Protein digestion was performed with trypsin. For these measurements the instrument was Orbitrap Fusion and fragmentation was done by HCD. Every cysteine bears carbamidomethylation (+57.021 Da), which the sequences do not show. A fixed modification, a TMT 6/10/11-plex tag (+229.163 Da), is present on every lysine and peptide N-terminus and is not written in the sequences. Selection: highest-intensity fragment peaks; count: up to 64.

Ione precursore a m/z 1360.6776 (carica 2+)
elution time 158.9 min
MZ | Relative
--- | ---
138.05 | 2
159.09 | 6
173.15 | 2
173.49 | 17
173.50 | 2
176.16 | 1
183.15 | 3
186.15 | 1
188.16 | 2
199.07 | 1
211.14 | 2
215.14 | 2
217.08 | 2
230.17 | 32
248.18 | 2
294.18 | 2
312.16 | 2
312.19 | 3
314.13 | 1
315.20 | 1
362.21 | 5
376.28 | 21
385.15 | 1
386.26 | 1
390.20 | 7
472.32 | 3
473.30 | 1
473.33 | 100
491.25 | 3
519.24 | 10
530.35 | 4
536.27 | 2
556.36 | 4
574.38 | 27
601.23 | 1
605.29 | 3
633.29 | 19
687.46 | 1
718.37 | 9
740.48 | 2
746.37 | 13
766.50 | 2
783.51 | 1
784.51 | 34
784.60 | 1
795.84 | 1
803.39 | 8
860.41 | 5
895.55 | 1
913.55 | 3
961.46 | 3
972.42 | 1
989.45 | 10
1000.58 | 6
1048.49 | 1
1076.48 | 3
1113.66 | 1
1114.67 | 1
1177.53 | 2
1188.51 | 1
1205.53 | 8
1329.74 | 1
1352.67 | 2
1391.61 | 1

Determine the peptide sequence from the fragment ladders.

For the precursor at m/z 1360.6776 in charge state 2+, the neutral mass is 2719.341 Da.

y series from the C-terminal end, starting value H2O + H+ (19.018):
y1 376.28: +357.26 = K(+229.16)
y2 473.33: +97.05 = P
y3 574.38: +101.05 = T
y4 687.46: +113.08 = L/I
y5 784.51: +97.05 = P
y6 913.55: +129.04 = E
y7 1000.58: +87.03 = S
y8 1113.66: +113.08 = L/I
y10 1329.74: +216.08 = a gap that may be D + T, or E + S (this step gives no order)
End of the y ladder to MH+: 1390.61 = a stretch that the mass alone does not identify

For the b series, read from the N-terminus and start from a proton (1.007):
b1 390.20: +389.19 = C(+57.02) with the terminal +229.16
b2 519.24: +129.04 = E
b3 633.29: +114.05 = N
b4 746.37: +113.08 = L/I
b5 803.39: +57.02 = G
b6 860.41: +57.02 = G
b7 989.45: +129.04 = E
b8 1076.48: +87.03 = S
b9 1205.53: +129.05 = E
b10 1391.61: +186.08 = W

That gives CENLGGESEW{216.08}LSEPLTPK; these steps do not settle the rest. Mass does not tell L from I, so L stands for either.

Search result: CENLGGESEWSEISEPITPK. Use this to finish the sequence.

SE accounts for the 216.08 gap (calc. 216.075).
The peptide's calculated mass is 2719.342 Da.

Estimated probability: 99%
Fragment ions: W immonium (159.09) | internal PI-CO (183.15) | internal ES-H2O (199.07) | internal PI (211.14) | internal IT (215.14) | internal ES (217.08) | cleaved tag (230.17) | internal PIT-H2O (294.18) | internal PIT (312.19) | internal SEP (314.13) | a1 (362.21) | y1 (376.28) | b1 (390.20) | y2 (473.33) | a2 (491.25) | b2 (519.24) | y3-H2O (556.36) | y3 (574.38) | a3 (605.29) | b3 (633.29) | y4 (687.46) | a4 (718.37) | b4 (746.37) | y5-H2O (766.50) | y5 (784.51) | b5 (803.39) | b6 (860.41) | y6-H2O (895.55) | y6 (913.55) | a7 (961.46) | b7-NH3 (972.42) | b7 (989.45) | y7 (1000.58) | a8 (1048.49) | b8 (1076.48) | y8 (1113.66) | y8 M+1 (1114.67) | a9 (1177.53) | b9-NH3 (1188.51) | b9 (1205.53) | y10 (1329.74) | b10 (1391.61)